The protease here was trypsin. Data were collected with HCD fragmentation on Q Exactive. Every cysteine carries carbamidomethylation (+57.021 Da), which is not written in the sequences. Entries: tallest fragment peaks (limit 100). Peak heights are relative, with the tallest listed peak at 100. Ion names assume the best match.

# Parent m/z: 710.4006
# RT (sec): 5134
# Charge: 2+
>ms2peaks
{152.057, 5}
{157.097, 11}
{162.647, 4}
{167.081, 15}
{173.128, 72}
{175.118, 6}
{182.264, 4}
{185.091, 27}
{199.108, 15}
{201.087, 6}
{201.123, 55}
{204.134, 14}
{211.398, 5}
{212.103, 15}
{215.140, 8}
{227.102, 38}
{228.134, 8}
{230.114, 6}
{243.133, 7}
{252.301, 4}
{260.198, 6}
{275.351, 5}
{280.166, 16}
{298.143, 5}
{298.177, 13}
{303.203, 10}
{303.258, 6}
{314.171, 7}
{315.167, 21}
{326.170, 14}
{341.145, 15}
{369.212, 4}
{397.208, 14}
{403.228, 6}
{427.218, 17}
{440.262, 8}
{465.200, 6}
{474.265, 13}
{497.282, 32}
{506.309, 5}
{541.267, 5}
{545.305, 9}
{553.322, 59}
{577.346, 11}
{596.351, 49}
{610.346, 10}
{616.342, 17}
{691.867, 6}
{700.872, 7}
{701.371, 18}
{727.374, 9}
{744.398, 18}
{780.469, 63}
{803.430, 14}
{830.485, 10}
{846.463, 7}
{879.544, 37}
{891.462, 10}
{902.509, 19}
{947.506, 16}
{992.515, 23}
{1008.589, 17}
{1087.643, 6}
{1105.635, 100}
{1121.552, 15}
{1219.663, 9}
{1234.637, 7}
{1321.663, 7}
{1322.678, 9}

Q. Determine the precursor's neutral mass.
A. Taking the proton mass 1.00728 off the m/z and then multiplying by 2 gives 1418.787 Da.

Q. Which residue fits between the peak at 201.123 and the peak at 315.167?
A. The observed gap, 114.044, agrees with the residue mass of asparagine (N), 114.043.

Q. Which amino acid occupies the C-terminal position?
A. Residue: lysine (K).

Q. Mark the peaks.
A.
internal VG: 157.097
a2+: 173.128
internal PE-CO: 199.108
b2+: 201.123
y2+: 204.134
internal NP: 212.103
internal PE: 227.102
internal LN: 228.134
b3-NH3+: 298.143
y3+: 303.203
b3+: 315.167
internal PEV: 326.170
internal NPE: 341.145
internal PEVA: 397.208
y4+: 440.262
y5+: 497.282
b5+: 541.267
y11++: 553.322
y6+: 596.351
y12++: 610.346
y8+: 780.469
y9+: 879.544
y10+: 1008.589
y11+: 1105.635

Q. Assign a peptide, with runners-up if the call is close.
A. SLNPEVAIVGHVGK 0.99